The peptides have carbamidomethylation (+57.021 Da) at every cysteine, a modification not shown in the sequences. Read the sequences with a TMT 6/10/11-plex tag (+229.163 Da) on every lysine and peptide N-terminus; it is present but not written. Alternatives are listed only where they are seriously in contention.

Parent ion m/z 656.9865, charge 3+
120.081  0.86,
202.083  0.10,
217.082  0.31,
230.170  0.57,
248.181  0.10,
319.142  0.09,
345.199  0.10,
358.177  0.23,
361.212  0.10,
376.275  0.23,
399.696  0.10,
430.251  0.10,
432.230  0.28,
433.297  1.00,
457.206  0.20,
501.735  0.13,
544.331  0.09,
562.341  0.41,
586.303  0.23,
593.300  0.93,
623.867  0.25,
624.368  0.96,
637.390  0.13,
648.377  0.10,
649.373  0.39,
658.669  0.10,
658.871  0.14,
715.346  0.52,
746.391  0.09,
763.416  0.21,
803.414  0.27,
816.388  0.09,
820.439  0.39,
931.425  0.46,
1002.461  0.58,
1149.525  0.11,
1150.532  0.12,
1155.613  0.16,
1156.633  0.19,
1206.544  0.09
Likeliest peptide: DSPGETDAFGNSEGK
ID confidence: 99%
Modified residues: only the fixed ones
Intensity explained: 66%
Source protein: Glutaminase kidney isoform, mitochondrial (Gls, D3Z7P3)
Position in protein: 112-126
Species: Mus musculus
Peaks accounted for:
120.081	immonium F
202.083	int NS
217.082	int TD
230.170	whole tag
319.142	int FGN
345.199	b1
376.275	y1
432.230	b2
433.297	y2
544.331	y3-H2O
562.341	y3
586.303	b4
649.373	y4
715.346	b5
746.391	y5-NH3
763.416	y5
803.414	y6-NH3
816.388	b6
820.439	y6
931.425	b7
1002.461	b8
1149.525	b9
1150.532	b9 isotope
1206.544	b10

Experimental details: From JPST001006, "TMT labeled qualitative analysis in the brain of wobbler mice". This one is from Mus musculus. Digestion protease: trypsin. Analysis was carried out on Q Exactive.